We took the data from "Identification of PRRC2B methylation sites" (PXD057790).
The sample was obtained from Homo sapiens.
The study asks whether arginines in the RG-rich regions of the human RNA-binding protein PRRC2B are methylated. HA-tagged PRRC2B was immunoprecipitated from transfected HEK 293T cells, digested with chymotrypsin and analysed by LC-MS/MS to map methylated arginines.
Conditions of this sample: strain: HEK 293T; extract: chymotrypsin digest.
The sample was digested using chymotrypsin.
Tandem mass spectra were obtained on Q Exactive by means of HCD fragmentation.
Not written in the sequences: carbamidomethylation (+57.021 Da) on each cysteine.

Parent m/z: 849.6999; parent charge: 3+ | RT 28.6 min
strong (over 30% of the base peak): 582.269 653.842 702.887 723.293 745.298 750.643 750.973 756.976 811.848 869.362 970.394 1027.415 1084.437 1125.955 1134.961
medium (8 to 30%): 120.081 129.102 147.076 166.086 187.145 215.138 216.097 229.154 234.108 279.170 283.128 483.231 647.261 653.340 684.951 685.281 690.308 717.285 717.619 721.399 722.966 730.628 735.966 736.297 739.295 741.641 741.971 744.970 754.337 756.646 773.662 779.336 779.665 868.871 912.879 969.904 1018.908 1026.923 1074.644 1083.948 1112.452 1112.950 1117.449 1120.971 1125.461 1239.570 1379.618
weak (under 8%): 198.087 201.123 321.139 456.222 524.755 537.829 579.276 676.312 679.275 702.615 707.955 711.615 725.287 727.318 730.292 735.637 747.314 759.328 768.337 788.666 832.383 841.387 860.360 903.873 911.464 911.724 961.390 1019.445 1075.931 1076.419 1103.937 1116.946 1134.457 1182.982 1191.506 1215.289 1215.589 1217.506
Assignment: GGPRDQGSRHDSEQDN[Deamidated]SDNNTIF
Estimated confidence: 95%
Mods: deamidation on N16; Formula: C100H151N35O44; Calculated mass: 2546.0654 Da; Intensity explained: 35%; Cleavages seen: 15 of 22; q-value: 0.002; Source protein: RNA-binding protein FUS (FUS, P35637); Residues: 266-288; Residues the ladder does not order: G1-P3, R4-D5, Q6-R9, S12-E13
Peaks accounted for: 120.081: immonium F, 166.086: y1+, 279.170: y2+, 456.222: b9++, 483.231: b5+, 524.755: b10++, 582.269: b11++, 690.308: b13++, 754.337: b14++, 779.336: y20+++, 779.665: y20+++ iso1, 811.848: b15++, 860.360: b16-H2O++, 869.362: b16++, 903.873: b17-H2O++, 912.879: b17++, 961.390: b18-H2O++, 970.394: b18++, 1018.908: b19-NH3++, 1027.415: b19++, 1075.931: b20-NH3++, 1084.437: b20++, 1125.955: b21-H2O++, 1134.961: b21++, 1182.982: b22-NH3++, 1191.506: b22++, 1379.618: b13+